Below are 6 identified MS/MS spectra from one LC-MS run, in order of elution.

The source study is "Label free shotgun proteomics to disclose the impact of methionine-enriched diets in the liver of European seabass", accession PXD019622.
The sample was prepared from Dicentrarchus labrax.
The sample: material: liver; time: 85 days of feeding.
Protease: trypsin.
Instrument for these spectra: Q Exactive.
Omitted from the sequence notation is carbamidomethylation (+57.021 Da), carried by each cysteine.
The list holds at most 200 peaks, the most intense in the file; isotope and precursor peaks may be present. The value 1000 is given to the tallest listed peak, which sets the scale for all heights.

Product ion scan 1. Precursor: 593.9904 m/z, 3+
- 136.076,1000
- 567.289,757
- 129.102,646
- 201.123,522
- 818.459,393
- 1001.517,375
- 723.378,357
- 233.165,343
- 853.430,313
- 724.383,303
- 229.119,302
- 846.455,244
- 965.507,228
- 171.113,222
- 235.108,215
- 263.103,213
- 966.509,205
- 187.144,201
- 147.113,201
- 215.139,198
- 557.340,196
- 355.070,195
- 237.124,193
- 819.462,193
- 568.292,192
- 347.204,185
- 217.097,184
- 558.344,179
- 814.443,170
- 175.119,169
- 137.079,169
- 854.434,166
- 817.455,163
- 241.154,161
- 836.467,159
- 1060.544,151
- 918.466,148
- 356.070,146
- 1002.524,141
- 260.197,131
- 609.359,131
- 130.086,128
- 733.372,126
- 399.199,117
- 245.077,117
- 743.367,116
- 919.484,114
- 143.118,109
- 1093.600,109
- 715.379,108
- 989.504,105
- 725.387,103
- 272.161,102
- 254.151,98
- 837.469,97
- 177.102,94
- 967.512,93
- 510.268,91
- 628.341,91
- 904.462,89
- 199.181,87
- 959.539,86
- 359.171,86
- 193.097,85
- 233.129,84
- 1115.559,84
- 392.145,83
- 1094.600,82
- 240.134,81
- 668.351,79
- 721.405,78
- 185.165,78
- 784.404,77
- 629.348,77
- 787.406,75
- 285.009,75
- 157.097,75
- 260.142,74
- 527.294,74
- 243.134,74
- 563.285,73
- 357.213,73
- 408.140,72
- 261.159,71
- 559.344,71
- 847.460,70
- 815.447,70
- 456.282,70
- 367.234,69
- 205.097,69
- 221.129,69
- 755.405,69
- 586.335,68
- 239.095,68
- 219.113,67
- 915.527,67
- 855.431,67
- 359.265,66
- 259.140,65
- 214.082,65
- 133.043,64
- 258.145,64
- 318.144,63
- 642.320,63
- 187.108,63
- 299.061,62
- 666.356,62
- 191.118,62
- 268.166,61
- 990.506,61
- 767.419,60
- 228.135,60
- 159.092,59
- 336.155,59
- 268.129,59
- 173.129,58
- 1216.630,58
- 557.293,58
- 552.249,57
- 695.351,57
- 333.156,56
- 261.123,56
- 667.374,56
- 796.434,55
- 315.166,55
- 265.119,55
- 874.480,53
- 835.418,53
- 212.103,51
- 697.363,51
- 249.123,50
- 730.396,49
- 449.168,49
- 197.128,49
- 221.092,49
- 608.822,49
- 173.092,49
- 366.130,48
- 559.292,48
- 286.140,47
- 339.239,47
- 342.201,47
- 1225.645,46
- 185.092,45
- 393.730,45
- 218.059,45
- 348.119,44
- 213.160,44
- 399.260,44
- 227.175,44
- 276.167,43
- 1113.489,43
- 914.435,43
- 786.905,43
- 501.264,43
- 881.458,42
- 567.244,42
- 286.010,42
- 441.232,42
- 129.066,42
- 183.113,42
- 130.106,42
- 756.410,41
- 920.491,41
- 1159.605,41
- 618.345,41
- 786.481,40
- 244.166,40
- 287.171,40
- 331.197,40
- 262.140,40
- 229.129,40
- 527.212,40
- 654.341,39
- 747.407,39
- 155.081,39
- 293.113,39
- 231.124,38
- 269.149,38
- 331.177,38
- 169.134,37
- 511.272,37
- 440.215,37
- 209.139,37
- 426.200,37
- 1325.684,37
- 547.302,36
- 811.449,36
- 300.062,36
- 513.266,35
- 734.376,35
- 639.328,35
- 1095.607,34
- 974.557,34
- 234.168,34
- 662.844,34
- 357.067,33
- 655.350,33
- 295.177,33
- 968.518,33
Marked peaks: 129.102 (y(1)-18); 130.086 (y(1)-17); 130.106 (y(1)-18 M+1); 136.076 (immonium Y); 137.079 (immonium Y M+1); 147.113 (y(1)); 201.123 (a(2)); 212.103 (internal PGG); 229.119 (b(2)); 254.151 (internal VPG); 260.197 (y(2)); 268.166 (b(5)-18^2); 348.119 (internal DSY-18); 357.213 (b(3)); 359.171 (internal PGGF); 359.265 (y(3)); 366.130 (internal DSY); 456.282 (b(4)); 557.293 (y(9)^2); 609.359 (y(5)); 662.844 (y(12)^2); 667.374 (b(7)); 767.419 (y(14)-18^2); 796.434 (b(8)-18); 814.443 (b(8)); 815.447 (b(8) M+1); 835.418 (y(7)-18); 853.430 (y(7)); 854.434 (y(7) M+1); 855.431 (y(7) M+2)
Possible sequences: {"VEKVPGGFIEDSYVLK": "99%"}

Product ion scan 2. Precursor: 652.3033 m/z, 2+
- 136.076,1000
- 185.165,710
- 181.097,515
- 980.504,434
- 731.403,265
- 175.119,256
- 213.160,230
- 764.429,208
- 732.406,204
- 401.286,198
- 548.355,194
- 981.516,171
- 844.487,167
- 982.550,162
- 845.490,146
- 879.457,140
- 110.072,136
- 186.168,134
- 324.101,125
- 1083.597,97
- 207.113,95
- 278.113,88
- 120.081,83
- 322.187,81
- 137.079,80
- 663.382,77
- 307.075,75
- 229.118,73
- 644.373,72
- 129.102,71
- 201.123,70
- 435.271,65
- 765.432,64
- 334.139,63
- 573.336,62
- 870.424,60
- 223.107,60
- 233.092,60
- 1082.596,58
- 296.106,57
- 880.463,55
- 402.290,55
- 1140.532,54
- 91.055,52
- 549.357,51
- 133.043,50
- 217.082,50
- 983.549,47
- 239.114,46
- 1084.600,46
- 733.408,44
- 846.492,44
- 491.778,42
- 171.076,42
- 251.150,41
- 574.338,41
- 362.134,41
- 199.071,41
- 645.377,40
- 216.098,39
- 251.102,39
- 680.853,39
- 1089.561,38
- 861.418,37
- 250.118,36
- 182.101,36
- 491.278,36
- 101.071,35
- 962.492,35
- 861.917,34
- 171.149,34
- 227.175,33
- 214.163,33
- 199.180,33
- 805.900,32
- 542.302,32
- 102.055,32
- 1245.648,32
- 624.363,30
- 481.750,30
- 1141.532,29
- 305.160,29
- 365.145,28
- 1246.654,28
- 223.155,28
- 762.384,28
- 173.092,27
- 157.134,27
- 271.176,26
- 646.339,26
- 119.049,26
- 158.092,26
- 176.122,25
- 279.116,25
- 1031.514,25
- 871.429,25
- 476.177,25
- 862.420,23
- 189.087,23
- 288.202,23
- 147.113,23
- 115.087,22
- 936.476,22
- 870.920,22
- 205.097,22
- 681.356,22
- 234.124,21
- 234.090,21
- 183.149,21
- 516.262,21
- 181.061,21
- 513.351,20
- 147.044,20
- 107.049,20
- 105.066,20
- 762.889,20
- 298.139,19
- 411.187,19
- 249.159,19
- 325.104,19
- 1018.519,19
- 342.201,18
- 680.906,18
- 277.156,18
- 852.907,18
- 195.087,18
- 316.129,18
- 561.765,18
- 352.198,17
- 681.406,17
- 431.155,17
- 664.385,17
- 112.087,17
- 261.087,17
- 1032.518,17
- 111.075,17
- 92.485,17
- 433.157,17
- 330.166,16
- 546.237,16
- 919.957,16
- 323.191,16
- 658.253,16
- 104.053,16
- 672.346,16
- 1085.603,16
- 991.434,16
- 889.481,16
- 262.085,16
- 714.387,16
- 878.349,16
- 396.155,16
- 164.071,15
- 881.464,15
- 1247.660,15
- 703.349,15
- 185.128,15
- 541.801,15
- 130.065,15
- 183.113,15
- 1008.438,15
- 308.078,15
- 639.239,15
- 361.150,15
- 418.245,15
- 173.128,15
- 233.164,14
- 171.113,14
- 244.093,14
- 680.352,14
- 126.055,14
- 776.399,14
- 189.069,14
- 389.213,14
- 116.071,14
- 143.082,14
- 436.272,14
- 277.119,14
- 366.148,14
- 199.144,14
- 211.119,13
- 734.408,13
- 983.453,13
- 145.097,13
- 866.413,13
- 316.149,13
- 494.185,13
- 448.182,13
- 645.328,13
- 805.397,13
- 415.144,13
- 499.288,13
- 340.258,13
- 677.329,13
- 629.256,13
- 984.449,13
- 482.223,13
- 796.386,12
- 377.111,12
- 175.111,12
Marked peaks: 112.087 (immonium R-17); 120.081 (immonium F); 133.043 (immonium C(cam)); 136.076 (immonium Y); 137.079 (immonium Y M+1); 158.092 (y(1)-17); 175.119 (y(1)); 176.122 (y(1) M+1); 296.106 (a(2)); 305.160 (y(2)-17); 322.187 (y(2)); 323.191 (y(2) M+1); 324.101 (b(2)); 325.104 (b(2) M+1); 330.166 (internal TDL); 377.111 (internal CTD); 418.245 (y(3)-17); 433.157 (internal TDTD); 435.271 (y(3)); 436.272 (y(3) M+1); 481.750 (y(8)-18^2); 548.355 (y(4)); 549.357 (y(4) M+1); 561.765 (y(9)-18^2); 663.382 (y(5)); 664.385 (y(5) M+1); 764.429 (y(6)); 765.432 (y(6) M+1); 879.457 (y(7)); 880.463 (y(7) M+1); 881.464 (y(7) M+2); 962.492 (y(8)-18); 980.504 (y(8)); 1140.532 (y(9)); 1141.532 (y(9) M+1)
Possible sequences: {"YCTDTDLLFR": "99%"}
Another precursor seems to contribute: IVESYNYTHLSAGDLLR/3 at m/z 651.00, with 213.160 (b(2)); 288.202 (y(2)); 342.201 (b(3)); 401.286 (y(3)); 573.336 (y(5)); 644.373 (y(6)); 731.403 (y(7)); 844.487 (y(8)); 1082.596 (y(10))

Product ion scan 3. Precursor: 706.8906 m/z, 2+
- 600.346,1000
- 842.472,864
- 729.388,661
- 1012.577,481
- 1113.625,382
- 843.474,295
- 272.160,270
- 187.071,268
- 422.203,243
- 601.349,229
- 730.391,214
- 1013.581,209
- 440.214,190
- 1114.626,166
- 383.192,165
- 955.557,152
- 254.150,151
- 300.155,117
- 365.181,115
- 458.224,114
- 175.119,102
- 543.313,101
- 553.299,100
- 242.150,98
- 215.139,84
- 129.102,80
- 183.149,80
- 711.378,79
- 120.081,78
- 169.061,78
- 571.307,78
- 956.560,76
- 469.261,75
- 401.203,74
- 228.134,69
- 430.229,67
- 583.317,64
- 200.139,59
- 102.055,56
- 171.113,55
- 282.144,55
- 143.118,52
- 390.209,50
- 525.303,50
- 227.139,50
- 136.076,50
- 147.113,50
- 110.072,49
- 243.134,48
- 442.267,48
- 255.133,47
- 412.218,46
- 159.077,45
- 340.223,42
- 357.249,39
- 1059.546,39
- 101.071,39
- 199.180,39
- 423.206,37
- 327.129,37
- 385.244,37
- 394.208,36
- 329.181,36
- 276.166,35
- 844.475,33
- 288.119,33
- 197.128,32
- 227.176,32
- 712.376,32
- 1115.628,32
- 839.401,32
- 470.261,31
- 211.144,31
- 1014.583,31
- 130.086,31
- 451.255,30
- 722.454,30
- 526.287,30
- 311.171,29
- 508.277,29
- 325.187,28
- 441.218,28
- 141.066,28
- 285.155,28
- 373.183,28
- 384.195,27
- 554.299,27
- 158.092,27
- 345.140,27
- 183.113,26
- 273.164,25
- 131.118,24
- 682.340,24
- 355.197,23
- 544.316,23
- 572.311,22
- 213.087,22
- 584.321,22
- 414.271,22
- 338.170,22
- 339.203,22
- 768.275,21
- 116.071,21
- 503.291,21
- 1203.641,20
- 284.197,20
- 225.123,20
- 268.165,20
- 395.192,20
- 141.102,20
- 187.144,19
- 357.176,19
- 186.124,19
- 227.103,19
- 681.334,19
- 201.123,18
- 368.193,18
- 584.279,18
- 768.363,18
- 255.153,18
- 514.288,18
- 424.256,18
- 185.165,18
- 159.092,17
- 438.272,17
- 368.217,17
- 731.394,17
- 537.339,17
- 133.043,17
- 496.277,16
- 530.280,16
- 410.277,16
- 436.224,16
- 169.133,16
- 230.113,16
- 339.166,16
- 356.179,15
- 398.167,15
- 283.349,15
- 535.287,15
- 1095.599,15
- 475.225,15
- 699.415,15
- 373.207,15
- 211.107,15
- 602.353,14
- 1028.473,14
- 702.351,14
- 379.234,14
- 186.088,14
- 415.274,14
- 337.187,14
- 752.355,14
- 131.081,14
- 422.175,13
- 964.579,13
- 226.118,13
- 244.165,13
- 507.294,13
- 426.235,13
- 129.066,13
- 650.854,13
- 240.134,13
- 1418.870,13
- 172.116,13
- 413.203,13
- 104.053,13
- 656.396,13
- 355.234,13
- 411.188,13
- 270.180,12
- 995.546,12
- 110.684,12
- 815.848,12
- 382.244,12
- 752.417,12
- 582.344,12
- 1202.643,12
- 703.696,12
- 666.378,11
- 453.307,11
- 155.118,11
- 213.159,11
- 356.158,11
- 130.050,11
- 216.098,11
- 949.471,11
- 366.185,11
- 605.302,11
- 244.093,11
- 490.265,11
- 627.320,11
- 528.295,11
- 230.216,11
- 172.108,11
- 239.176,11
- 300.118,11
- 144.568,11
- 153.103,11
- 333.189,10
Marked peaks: 102.055 (a(1)); 143.118 (internal GI-28); 158.092 (y(1)-17); 159.077 (a(2)); 169.061 (b(2)-18); 171.113 (internal GI); 172.116 (internal GI M+1); 175.119 (y(1)); 183.149 (internal PI-28); 187.071 (b(2)); 187.144 (internal IT-28); 197.128 (internal IT-18); 199.180 (internal LI-28); 200.139 (internal IN-28); 211.144 (internal PI); 215.139 (internal IT); 216.098 (internal NT); 225.123 (internal IE-18); 227.103 (internal EP); 227.176 (internal LI); 228.134 (internal IN); 243.134 (internal IE); 272.160 (a(3)); 273.164 (a(3) M+1); 276.166 (y(2)); 282.144 (b(3)-18); 284.197 (internal GLI); 300.155 (b(3)); 311.171 (internal INT-18); 325.187 (internal PIN); 329.181 (internal INT); 373.183 (y(3)-17); 373.207 (a(4)); 383.192 (b(4)-18); 384.195 (b(4)-18 M+1); 385.244 (internal ITGL); 390.209 (y(3)); 401.203 (b(4)); 426.235 (internal PINT); 430.229 (a(5)); 440.214 (b(5)-18); 441.218 (b(5)-18 M+1); 458.224 (b(5)); 503.291 (y(4)); 543.313 (a(6)); 544.316 (a(6) M+1); 553.299 (b(6)-18); 554.299 (b(6)-18 M+1); 571.307 (b(6)); 572.311 (b(6) M+1); 583.317 (y(5)-17); 584.321 (y(5)-17 M+1); 600.346 (y(5)); 601.349 (y(5) M+1); 602.353 (y(5) M+2); 666.378 (b(7)-18); 711.378 (y(6)-18); 712.376 (y(6)-18 M+1); 729.388 (y(6)); 730.391 (y(6) M+1); 731.394 (y(6) M+2); 842.472 (y(7)); 843.474 (y(7) M+1); 844.475 (y(7) M+2); 955.557 (y(8)); 956.560 (y(8) M+1); 995.546 (y(9)-17); 1012.577 (y(9)); 1013.581 (y(9) M+1); 1014.583 (y(9) M+2); 1113.625 (y(10)); 1114.626 (y(10) M+1); 1115.628 (y(10) M+2)
Possible sequences: {"EGITGLIEPINTR": "99%"}

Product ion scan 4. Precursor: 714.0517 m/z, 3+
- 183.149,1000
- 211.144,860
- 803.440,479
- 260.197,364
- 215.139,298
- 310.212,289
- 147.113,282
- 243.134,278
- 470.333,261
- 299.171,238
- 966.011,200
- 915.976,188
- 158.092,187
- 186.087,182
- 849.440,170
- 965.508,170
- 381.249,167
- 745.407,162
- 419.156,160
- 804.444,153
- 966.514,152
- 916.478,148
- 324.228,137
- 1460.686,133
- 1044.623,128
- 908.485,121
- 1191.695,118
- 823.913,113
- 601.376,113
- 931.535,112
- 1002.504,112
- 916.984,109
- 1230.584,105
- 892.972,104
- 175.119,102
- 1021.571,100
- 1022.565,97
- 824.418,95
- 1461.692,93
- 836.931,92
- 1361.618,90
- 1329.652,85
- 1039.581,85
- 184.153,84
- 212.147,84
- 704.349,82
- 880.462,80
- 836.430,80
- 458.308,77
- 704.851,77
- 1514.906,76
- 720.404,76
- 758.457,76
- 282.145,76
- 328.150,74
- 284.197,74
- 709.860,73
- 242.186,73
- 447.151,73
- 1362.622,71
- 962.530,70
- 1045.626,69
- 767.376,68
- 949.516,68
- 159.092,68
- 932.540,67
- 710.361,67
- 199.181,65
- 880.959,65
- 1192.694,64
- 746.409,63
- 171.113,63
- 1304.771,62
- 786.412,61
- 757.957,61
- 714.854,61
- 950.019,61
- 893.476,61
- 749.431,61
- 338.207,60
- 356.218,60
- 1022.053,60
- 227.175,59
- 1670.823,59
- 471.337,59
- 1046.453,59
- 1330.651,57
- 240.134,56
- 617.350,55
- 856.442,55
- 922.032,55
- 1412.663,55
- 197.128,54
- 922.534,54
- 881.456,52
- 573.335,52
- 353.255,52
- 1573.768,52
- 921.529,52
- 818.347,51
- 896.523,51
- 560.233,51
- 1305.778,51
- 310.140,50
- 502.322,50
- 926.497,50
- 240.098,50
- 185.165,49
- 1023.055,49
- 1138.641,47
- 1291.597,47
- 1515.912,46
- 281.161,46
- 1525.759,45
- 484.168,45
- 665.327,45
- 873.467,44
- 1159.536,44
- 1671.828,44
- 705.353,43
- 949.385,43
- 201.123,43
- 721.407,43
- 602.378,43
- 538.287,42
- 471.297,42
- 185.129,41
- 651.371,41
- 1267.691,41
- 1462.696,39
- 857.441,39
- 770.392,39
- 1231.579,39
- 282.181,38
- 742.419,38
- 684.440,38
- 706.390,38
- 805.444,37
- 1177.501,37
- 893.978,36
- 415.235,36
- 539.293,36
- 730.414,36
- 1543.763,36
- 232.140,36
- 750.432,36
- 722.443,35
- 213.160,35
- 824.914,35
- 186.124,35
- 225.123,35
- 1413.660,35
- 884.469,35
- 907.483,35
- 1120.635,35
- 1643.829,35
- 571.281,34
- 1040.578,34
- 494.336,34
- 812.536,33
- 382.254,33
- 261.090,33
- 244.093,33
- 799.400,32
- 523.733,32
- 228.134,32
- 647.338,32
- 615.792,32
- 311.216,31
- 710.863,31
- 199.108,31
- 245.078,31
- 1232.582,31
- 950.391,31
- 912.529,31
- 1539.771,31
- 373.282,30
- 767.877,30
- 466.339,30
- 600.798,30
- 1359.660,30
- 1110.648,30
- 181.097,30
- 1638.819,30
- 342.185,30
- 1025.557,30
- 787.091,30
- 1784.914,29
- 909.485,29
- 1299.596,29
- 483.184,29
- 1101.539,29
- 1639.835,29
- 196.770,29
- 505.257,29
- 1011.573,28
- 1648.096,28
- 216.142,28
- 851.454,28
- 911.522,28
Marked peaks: 147.113 (y(1)); 215.139 (a(2)); 216.142 (a(2) M+1); 225.123 (b(2)-18); 242.186 (y(2)-18); 243.134 (b(2)); 244.093 (internal GAD); 260.197 (y(2)); 338.207 (b(3)-18); 356.218 (b(3)); 373.282 (y(3)); 502.322 (y(4)); 617.350 (y(5)); 745.407 (y(7)); 746.409 (y(7) M+1); 836.430 (y(15)^2); 836.931 (y(15)^2 M+1); 856.442 (y(8)-17); 857.441 (y(8)-17 M+1); 873.467 (y(8)); 892.972 (y(16)^2); 893.476 (y(16)^2 M+1); 893.978 (y(16)^2 M+2); 908.485 (b(8)-18); 909.485 (b(8)-18 M+1); 926.497 (b(8)); 949.516 (y(17)^2); 950.019 (y(17)^2 M+1); 1002.504 (y(9)); 1021.571 (b(9)-18); 1039.581 (b(9)); 1040.578 (b(9) M+1); 1110.648 (a(10)); 1120.635 (b(10)-18); 1138.641 (b(10)); 1267.691 (b(11)); 1638.819 (b(15)); 1639.835 (b(15) M+1)
Possible sequences: {"ELILADRDLVEQGADEILK": "99%"}

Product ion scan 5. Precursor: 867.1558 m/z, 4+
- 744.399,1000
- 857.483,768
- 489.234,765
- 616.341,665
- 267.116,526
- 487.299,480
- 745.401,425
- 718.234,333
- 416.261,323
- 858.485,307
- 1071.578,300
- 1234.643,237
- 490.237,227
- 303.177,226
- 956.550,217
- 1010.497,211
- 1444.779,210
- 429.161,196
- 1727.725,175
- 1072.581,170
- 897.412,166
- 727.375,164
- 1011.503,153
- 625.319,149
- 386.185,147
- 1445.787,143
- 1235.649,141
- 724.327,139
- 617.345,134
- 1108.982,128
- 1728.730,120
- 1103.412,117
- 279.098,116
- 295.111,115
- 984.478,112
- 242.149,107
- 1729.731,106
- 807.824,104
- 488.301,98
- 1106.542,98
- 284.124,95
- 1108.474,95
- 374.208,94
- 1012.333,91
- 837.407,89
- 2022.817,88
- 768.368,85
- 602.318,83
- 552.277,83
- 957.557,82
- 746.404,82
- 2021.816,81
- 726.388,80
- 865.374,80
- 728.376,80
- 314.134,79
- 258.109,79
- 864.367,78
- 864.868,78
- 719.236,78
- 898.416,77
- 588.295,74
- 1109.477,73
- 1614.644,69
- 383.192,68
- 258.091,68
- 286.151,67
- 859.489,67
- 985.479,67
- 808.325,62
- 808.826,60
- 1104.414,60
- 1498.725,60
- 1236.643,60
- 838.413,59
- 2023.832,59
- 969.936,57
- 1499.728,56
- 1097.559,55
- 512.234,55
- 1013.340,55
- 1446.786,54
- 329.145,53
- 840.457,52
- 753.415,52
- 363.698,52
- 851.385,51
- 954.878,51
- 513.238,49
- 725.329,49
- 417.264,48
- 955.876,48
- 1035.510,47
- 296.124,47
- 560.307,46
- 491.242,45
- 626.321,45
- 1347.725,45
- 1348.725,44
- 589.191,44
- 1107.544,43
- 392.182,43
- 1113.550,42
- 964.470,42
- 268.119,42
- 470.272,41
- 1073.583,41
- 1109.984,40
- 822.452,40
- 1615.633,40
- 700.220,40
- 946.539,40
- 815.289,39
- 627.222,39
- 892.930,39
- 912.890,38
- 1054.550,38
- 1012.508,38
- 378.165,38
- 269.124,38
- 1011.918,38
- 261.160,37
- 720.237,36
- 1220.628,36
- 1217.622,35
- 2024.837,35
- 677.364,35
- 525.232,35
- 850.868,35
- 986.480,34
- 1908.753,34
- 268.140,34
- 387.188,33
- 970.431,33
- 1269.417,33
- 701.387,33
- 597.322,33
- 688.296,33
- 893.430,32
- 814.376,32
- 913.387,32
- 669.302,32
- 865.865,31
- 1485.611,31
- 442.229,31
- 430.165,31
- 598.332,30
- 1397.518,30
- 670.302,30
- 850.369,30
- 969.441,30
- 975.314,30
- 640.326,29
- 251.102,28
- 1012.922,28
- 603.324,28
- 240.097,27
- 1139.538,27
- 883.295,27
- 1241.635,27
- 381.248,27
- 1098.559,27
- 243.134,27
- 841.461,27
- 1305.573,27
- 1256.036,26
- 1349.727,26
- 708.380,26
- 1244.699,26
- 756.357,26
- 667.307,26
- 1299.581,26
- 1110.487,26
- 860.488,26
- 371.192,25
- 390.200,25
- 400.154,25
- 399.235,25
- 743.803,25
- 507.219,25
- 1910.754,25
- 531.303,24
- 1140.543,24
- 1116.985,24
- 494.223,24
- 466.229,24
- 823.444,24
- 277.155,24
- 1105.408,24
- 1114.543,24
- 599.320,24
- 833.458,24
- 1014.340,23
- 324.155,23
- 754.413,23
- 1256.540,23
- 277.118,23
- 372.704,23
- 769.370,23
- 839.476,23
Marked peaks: 240.097 (internal QE-18); 242.149 (internal IQ); 243.134 (internal EL); 251.102 (internal YD-28); 258.091 (internal PC); 258.109 (internal QE); 267.116 (a(2)); 268.119 (a(2) M+1); 277.155 (internal LY); 279.098 (internal YD); 284.124 (internal PGE); 286.151 (y(2)-17); 295.111 (b(2)); 296.124 (internal PTD-18); 303.177 (y(2)); 314.134 (internal PTD); 329.145 (internal QEA); 363.698 (y(6)-18^2); 371.192 (internal IQE); 372.704 (y(6)^2); 374.208 (internal PLY); 378.165 (internal YDV); 383.192 (internal PGEV); 386.185 (internal PCK); 387.188 (internal PCK M+1); 392.182 (internal LYD); 399.235 (y(3)-17); 416.261 (y(3)); 417.264 (y(3) M+1); 429.161 (internal PTDD); 430.165 (internal PTDD M+1); 442.229 (internal IQEA); 470.272 (y(4)-17); 487.299 (y(4)); 488.301 (y(4) M+1); 489.234 (internal PLYD); 490.237 (internal PLYD M+1); 491.242 (internal PLYD M+2); 512.234 (internal PGEVE); 589.191 (internal PTDDC); 599.320 (y(5)-17); 616.341 (y(5)); 617.345 (y(5) M+1); 625.319 (internal PGEVEL); 626.321 (internal PGEVEL M+1); 669.302 (internal PCKPGE); 701.387 (internal PLYDVI); 718.234 (internal PTDDCE); 719.236 (internal PTDDCE M+1); 720.237 (internal PTDDCE M+2); 726.388 (y(6)-18); 727.375 (y(6)-17); 728.376 (y(6)-17 M+1); 744.399 (y(6)); 745.401 (y(6) M+1); 746.404 (y(6) M+2); 769.370 (y(26)^4); 839.476 (y(7)-18); 840.457 (y(7)-17); 841.461 (y(7)-17 M+1); 857.483 (y(7)); 858.485 (y(7) M+1); 859.489 (y(7) M+2); 860.488 (y(7) M+3); 883.295 (b(7)); 954.878 (b(16)^2); 956.550 (y(8)); 957.557 (y(8) M+1); 1012.333 (b(8)); 1013.340 (b(8) M+1); 1014.340 (b(8) M+2); 1054.550 (y(9)-17); 1071.578 (y(9)); 1072.581 (y(9) M+1); 1073.583 (y(9) M+2); 1217.622 (y(10)-17); 1234.643 (y(10)); 1235.649 (y(10) M+1); 1236.643 (y(10) M+2); 1269.417 (b(10)); 1347.725 (y(11)); 1348.725 (y(11) M+1); 1349.727 (y(11) M+2); 1397.518 (b(11)); 1444.779 (y(12)); 1445.787 (y(12) M+1); 1446.786 (y(12) M+2); 1908.753 (b(16)); 2021.816 (b(17)); 2022.817 (b(17) M+1); 2023.832 (b(17) M+2); 2024.837 (b(17) M+3)
Possible sequences: {"MYPTDDCEPCKPGEVELPLYDVIQEALQR": "99%"}

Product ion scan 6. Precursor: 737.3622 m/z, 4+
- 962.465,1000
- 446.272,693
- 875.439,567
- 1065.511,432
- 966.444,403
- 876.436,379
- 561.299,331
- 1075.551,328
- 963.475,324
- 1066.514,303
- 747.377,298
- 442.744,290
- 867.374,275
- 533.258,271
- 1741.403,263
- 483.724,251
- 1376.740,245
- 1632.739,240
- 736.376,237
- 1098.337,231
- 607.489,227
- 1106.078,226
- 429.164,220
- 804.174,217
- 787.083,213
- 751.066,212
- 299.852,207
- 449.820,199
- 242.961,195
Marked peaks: 446.272 (y(4)); 483.724 (b(9)^2); 533.258 (b(10)^2); 561.299 (y(5)); 747.377 (y(6)); 867.374 (b(8)); 875.439 (y(8)); 876.436 (y(8) M+1); 962.465 (y(9)); 963.475 (y(9) M+1); 966.444 (b(9)); 1065.511 (b(10)); 1066.514 (b(10) M+1); 1075.551 (y(10))
Possible sequences: {"GHSHFVSDVVISSDGQFALSGAWDGTLR selected as M+1": "90%"}